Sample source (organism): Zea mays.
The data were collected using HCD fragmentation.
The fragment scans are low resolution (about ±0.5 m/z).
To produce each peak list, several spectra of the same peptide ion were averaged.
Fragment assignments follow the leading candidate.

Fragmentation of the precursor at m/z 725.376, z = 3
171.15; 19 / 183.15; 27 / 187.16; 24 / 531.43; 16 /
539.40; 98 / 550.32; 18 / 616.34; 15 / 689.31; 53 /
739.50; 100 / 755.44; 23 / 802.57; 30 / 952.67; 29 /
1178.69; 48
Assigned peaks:
mz,ion
539.40,y5
739.50,y7 +EA
952.67,y9 +NV
1178.69,y11 +PE
Leading candidate: AIDYLYSGIPENVEAPPVAR, 60%